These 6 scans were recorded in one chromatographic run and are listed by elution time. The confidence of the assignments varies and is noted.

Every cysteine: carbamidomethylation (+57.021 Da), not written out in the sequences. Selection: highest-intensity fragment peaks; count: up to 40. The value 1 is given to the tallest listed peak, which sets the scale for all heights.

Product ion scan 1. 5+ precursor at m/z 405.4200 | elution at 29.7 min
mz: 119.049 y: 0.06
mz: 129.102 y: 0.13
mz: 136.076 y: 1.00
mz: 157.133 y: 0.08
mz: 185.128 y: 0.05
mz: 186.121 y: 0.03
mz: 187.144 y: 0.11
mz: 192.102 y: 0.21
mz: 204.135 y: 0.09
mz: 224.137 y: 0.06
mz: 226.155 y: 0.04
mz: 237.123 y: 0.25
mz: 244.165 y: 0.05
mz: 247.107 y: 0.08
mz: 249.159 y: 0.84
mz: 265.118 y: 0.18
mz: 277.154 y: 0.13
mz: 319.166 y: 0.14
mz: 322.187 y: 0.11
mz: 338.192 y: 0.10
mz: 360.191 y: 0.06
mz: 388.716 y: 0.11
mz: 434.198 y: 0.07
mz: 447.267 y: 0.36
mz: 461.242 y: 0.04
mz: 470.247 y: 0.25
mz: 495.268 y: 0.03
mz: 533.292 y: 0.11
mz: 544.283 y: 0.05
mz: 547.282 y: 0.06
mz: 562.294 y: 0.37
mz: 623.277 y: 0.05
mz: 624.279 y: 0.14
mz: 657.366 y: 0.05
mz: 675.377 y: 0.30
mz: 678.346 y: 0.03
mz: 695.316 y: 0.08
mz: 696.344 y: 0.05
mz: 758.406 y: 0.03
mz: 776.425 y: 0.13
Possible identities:
- (+43.01)-NLPQGVRYIYTIDGSRK: fairly confident
Peaks accounted for: y4 at 447.267 | y4(2+) at 224.137 | y5 at 562.294 | y6 at 675.377 | y6(2+) at 338.192 | y7 at 776.425 | y7(2+) at 388.716 | y8(2+) at 470.247 | y1-H2O at 129.102 | y5-H2O at 544.283 | y6-H2O at 657.366 | y8-H2O(2+) at 461.242 | internal-YT-CO at 237.123 | internal-YT-H2O at 247.107 | internal-YI-CO at 249.159 | internal-YT at 265.118 | internal-YI at 277.154 | imm(Y) at 136.076

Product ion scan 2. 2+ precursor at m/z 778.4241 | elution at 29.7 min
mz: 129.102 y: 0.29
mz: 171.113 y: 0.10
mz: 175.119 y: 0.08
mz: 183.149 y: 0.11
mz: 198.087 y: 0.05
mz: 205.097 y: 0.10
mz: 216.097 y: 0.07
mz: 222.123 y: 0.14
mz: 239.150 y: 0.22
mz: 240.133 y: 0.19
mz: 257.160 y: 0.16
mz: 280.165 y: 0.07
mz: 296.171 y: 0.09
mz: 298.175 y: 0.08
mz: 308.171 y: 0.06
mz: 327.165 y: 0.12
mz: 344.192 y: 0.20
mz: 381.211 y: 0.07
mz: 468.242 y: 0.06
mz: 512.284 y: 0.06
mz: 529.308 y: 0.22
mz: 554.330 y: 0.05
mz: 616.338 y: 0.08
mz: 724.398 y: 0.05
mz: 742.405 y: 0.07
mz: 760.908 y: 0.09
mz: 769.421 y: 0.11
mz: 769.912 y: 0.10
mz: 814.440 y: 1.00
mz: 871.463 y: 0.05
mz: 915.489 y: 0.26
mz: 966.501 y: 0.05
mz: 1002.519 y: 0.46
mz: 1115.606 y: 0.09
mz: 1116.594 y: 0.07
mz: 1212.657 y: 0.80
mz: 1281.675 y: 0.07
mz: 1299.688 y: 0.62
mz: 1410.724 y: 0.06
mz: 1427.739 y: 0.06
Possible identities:
- KQSPISTPTSPGSLR: confident
Peaks accounted for: y1 at 175.119 | y5 at 529.308 | y6 at 616.338 | y8 at 814.440 | y9 at 915.489 | y10 at 1002.519 | y11 at 1115.606 | y12 at 1212.657 | y13 at 1299.688 | y14 at 1427.739 | b2 at 257.160 | b3 at 344.192 | b5 at 554.330 | b7 at 742.405 | y5-NH3 at 512.284 | y13-H2O at 1281.675 | y14-NH3 at 1410.724 | b2-H2O at 239.150 | b2-NH3 at 240.133 | b3-NH3 at 327.165 | b7-H2O at 724.398 | precursor-H2O(2+) at 769.421 | precursor-NH3(2+) at 769.912 | internal-QS-H2O at 198.087 | internal-QS at 216.097 | internal-SPI-H2O at 280.165 | internal-SPI at 298.175

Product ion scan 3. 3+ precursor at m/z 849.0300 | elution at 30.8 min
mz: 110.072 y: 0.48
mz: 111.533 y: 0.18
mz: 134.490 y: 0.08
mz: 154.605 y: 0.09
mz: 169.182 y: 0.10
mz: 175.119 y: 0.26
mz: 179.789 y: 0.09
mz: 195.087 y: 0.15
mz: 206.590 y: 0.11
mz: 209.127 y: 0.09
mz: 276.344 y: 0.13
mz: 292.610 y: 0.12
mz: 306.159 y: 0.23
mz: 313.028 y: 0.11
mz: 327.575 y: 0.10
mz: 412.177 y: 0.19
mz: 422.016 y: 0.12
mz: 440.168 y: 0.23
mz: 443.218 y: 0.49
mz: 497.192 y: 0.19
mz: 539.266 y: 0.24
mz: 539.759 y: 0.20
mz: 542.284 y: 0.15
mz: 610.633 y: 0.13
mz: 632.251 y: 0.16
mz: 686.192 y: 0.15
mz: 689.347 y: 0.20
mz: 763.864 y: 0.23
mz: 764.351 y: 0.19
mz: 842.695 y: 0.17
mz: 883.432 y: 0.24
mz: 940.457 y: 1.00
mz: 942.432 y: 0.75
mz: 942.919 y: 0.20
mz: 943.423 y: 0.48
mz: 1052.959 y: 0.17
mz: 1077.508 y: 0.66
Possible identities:
- (+43.01)-M(+15.99)GGHGYGGAGDASSGFHGGHFVHMR: fairly confident
Peaks accounted for: y1 at 175.119 | y2 at 306.159 | y3 at 443.218 | y4 at 542.284 | y5 at 689.347 | y7 at 883.432 | y8 at 940.457 | y9 at 1077.508 | y9(2+) at 539.266 | y14(2+) at 763.864 | y19(2+) at 942.432 | internal-GH at 195.087 | imm(H) at 110.072

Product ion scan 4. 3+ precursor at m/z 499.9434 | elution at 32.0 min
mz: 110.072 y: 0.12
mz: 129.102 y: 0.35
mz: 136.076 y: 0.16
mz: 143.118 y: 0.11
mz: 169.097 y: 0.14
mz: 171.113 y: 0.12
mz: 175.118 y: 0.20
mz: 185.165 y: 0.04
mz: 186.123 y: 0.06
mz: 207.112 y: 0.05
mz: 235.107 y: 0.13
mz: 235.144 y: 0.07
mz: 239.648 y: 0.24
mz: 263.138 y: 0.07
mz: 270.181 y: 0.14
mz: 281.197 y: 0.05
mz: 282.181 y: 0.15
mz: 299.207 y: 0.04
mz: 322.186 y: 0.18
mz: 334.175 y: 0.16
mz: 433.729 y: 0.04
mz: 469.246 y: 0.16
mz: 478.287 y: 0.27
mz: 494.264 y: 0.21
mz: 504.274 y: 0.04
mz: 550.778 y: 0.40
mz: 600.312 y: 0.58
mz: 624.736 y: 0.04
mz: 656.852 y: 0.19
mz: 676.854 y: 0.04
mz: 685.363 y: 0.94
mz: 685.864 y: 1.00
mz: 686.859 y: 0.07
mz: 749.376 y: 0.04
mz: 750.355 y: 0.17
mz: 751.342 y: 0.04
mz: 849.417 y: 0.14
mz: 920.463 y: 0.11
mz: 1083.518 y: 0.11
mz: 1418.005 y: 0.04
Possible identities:
- KGIVYAVSSDRFR: confident
Peaks accounted for: y1 at 175.118 | y2 at 322.186 | y3 at 478.287 | y3(2+) at 239.648 | y7(2+) at 433.729 | y8(2+) at 469.246 | y9(2+) at 550.778 | y10(2+) at 600.312 | y11(2+) at 656.852 | y12(2+) at 685.363 | b2 at 186.123 | b3 at 299.207 | y6-NH3 at 750.355 | y7-NH3 at 849.417 | y8-NH3 at 920.463 | y9-NH3 at 1083.518 | y12-NH3(2+) at 676.854 | b2-NH3 at 169.097 | b3-H2O at 281.197 | b3-NH3 at 282.181 | precursor-NH3(3+) at 494.264 | internal-GI-CO at 143.118 | internal-GI at 171.113 | internal-YA-CO at 207.112 | internal-YA at 235.107 | internal-VY-CO at 235.144 | internal-VY at 263.138 | internal-GIV at 270.181 | internal-VYA at 334.175 | imm(Y) at 136.076 | y12(2+) M+1 at 685.864

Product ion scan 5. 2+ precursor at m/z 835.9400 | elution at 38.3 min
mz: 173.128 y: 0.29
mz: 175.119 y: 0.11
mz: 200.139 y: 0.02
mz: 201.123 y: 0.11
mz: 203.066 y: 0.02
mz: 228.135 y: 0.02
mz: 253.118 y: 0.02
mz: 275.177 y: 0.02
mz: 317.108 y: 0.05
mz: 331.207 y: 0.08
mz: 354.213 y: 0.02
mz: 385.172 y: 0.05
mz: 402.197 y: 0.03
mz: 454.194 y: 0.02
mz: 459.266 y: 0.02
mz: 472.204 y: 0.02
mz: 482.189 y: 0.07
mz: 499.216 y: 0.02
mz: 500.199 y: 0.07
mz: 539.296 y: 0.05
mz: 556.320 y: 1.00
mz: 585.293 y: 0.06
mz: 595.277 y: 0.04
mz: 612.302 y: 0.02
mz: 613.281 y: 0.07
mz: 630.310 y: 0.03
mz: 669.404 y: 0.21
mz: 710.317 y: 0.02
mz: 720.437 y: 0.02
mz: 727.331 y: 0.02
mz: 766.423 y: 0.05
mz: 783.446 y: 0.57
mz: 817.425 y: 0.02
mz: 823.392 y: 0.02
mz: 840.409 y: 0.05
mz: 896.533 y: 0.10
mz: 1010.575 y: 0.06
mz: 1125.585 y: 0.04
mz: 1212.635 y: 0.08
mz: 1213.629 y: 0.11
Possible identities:
- TRSLSDNINLPQGVR selected as M+1: tentative
- TR(+0.98)SLSDNINLPQGVR: doubtful
Peaks accounted for for the leading candidate: y1 at 175.119 | y3 at 331.207 | y4 at 459.266 | y5 at 556.320 | y6 at 669.404 | y7 at 783.446 | y8 at 896.533 | y9 at 1010.575 | y10 at 1125.585 | y11 at 1212.635 | y5-NH3 at 539.296 | y7-NH3 at 766.423 | internal-SL-CO at 173.128 | internal-NI-CO at 200.139 | internal-SL at 201.123 | internal-SD at 203.066 | internal-NI at 228.135 | internal-SDN at 317.108 | y11 M+1 at 1213.629

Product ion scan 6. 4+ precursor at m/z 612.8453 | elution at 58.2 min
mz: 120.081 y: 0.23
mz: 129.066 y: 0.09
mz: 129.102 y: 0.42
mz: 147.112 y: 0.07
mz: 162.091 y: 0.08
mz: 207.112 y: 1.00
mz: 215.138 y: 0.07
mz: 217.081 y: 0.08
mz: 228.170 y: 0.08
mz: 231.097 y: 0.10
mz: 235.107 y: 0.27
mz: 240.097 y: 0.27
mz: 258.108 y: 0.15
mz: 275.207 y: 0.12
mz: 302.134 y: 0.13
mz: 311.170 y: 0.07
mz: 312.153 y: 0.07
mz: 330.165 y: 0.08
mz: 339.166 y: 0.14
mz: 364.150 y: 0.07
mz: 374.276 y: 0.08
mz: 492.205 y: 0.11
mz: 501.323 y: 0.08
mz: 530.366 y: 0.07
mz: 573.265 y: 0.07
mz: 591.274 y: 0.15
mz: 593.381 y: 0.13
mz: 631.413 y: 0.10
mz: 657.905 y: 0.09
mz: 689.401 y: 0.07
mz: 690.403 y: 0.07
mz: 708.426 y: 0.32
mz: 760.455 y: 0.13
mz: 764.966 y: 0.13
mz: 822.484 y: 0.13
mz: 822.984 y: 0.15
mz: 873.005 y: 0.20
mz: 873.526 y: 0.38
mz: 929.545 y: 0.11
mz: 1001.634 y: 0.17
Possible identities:
- SFEQVLTDITEAIKLETGVVKK: confident
Peaks accounted for: y1 at 147.112 | y2 at 275.207 | y3 at 374.276 | y5 at 530.366 | y6 at 631.413 | y7 at 760.455 | y9 at 1001.634 | y9(2+) at 501.323 | y11(2+) at 593.381 | y12(2+) at 657.905 | y13(2+) at 708.426 | y14(2+) at 764.966 | y15(2+) at 822.484 | y16(2+) at 873.005 | y17(2+) at 929.545 | b2 at 235.107 | b3 at 364.150 | b4 at 492.205 | b5 at 591.274 | y1-H2O at 129.102 | b5-H2O at 573.265 | a2 at 207.112 | internal-LT at 215.138 | internal-TD at 217.081 | internal-VK at 228.170 | internal-TE at 231.097 | internal-EQ-H2O at 240.097 | internal-EQ at 258.108 | internal-TEA at 302.134 | internal-LTD-H2O at 312.153 | internal-LTD at 330.165 | imm(F) at 120.081 | y15(2+) M+1 at 822.984

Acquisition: The sample comes from Homo sapiens. Fragmentation = HCD.